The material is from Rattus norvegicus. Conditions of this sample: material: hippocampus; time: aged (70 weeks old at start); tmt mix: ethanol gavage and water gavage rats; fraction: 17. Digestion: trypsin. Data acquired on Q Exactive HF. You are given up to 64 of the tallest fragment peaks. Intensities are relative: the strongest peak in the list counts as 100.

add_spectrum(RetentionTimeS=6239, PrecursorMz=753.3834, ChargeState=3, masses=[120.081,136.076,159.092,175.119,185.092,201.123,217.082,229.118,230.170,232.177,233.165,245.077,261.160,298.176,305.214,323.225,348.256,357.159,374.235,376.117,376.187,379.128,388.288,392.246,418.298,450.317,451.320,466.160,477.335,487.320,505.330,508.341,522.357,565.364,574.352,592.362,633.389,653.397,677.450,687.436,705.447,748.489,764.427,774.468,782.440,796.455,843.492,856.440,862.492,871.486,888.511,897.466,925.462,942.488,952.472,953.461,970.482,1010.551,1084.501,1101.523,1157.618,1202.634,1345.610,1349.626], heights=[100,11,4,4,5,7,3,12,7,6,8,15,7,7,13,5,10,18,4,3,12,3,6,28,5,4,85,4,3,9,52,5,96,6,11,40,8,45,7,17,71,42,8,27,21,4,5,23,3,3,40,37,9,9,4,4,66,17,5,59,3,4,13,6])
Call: (+304.21)-SLSLC(+47.98)NMFLDEMAK(+304.21) [90%]
Mods: a TMTpro tag on the N-terminus, trioxidation on C5 and a TMTpro tag on K14; Chemical formula: C84[13C]14H162N18[15N]4O31S3; Mass error: -0.3 ppm; Explained intensity: 77%; Backbone bonds with an ion: 13 of 13; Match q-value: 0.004; Protein match: Nck-associated protein 1 (Nckap1, P55161); Neutral mass: 2257.128 Da
Ion assignments:
  120.081 imm F
  522.357 y2
  451.320 y1
  705.447 b4
  970.482 b6
  1101.523 b7
  505.330 b2
  653.397 y3
  592.362 b3
  897.466 y5
  392.246 b1
  856.440 b5
  782.440 y4
  687.436 b4-H2O
  1010.551 y6
  245.077 int. DE
  305.214 cleaved tag
  229.118 int. LD
  376.187 int. FLD
  574.352 b3-H2O
  487.320 b2-H2O
  942.488 a6
  233.165 int. FL-CO
  764.427 y4-H2O
  261.160 int. FL
  201.123 int. LS
  677.450 a4
  1084.501 b7-NH3
  953.461 b6-NH3
  952.472 b6-H2O
  466.160 int. SLC(+47.98)N
  379.128 int. LC(+47.98)N
  477.335 a2
  217.082 int. DE-CO
  1157.618 y7
  376.117 int. DEM